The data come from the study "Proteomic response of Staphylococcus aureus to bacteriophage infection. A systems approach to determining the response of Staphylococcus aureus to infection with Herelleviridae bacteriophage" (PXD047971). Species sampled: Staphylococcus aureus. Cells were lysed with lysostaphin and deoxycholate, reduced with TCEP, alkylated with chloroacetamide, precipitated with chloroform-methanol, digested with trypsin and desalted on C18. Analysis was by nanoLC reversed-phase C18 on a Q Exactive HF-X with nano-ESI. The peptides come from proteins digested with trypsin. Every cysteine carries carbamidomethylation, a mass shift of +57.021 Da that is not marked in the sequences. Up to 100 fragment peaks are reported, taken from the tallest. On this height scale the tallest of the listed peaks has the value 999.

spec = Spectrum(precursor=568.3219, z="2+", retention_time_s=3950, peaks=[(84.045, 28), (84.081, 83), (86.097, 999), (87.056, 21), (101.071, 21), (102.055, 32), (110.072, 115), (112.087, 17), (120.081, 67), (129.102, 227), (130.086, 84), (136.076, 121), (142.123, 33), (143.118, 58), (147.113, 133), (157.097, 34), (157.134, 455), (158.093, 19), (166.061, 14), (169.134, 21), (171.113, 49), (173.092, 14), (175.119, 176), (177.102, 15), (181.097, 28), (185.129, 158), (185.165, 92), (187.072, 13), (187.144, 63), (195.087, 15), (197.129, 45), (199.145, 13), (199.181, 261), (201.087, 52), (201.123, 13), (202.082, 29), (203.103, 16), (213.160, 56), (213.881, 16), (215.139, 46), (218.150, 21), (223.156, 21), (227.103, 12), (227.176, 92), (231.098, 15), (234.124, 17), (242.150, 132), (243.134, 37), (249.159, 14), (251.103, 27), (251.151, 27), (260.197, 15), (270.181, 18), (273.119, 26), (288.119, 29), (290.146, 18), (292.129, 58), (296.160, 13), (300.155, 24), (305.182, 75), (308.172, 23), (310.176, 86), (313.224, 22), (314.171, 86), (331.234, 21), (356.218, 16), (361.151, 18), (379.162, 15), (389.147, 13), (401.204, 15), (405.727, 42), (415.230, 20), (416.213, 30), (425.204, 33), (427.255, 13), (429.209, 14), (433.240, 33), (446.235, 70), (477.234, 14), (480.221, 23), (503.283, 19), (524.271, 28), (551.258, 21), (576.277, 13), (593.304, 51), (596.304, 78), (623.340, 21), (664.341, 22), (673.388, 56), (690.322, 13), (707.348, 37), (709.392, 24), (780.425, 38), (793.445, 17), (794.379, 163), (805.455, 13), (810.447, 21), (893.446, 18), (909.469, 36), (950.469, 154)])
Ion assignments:
imm E-H2O	84.045
imm K-NH3	84.081
imm L/I	86.097
imm Q	101.071
imm E	102.055
y1-H2O	129.102
y1-NH3	130.086
imm Y	136.076
y1	147.113
a2	199.181
y2-NH3	201.123
y2	218.150
b2	227.176
y5-NH3^2	290.146
LEA-H2O internal	296.160
y3	305.182
LEA internal	314.171
b3	356.218
YQS-H2O internal	361.151
YQS internal	379.162
y4-H2O	415.230
y4-NH3	416.213
b4	427.255
y4	433.240
y8-H2O^2	446.235
EAIY internal	477.234
y5	596.304
y6	709.392
y7	780.425
y8	909.469
Top hit: ILEAIYQSAK
Match confidence: 99%
Calculated mass: 1134.6285 Da
Another precursor seems to contribute: AIGVSNFGVDR, charge 2, m/z 567.80; its peaks: y1 175.119, b2 185.129, b3 242.150, y5 593.304, y6 707.348, y7 794.379, y8 893.446, y9 950.469